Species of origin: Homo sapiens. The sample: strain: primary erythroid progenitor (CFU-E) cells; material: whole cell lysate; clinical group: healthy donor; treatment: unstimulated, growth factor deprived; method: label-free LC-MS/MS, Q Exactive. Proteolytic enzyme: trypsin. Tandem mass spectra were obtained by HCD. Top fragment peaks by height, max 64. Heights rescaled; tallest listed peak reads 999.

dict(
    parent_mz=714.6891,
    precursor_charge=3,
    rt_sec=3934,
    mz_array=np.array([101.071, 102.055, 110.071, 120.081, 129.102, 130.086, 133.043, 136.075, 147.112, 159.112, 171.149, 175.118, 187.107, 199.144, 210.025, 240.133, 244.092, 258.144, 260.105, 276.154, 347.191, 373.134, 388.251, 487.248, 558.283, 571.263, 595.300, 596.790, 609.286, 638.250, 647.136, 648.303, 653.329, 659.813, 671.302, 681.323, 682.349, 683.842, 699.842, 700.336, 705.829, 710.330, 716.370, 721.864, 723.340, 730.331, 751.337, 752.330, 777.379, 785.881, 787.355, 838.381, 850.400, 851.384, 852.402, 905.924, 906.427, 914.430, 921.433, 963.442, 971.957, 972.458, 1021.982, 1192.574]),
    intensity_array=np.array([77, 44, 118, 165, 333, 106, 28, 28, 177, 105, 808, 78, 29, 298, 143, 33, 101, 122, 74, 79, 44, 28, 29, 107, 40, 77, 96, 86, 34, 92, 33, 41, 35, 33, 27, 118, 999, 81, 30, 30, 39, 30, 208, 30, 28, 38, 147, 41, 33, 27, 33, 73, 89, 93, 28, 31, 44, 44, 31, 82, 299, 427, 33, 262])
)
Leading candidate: VVDQEQHLPEKQDTFAEK via the M+1 peak
Estimated probability: 0.90
Mods: none | Elemental formula: C93H145N25O33 | Matched intensity: 64% | Bond coverage: 13 of 17 | From protein: Intermembrane lipid transfer protein VPS13A (VPS13A, Q96RL7) | Location: 125-142 | Measured neutral mass: 2141.045 Da (M+1 peak)
Peak annotations: {"171.15": "a2", "972.46": "y16++ iso1", "129.10": "y1-H2O", "971.96": "y16++", "199.14": "b2", "1192.57": "y10", "716.37": "b12++", "147.11": "y1", "120.08": "imm F", "258.14": "y2-H2O", "110.07": "imm H", "681.32": "b6-H2O", "130.09": "y1-NH3", "244.09": "int DQ", "595.30": "y5", "850.40": "y14++", "596.79": "y10++", "963.44": "y16-NH3++", "276.15": "y2", "101.07": "imm Q", "571.26": "b5", "838.38": "y7", "914.43": "y15++", "102.06": "imm E", "906.43": "y15-NH3++ iso1", "347.19": "y3", "648.30": "y16+++", "653.33": "y11++", "777.38": "y13-NH3++", "905.92": "y15-NH3++", "710.33": "y6", "721.86": "y12++", "373.13": "int DQE", "785.88": "y13++"}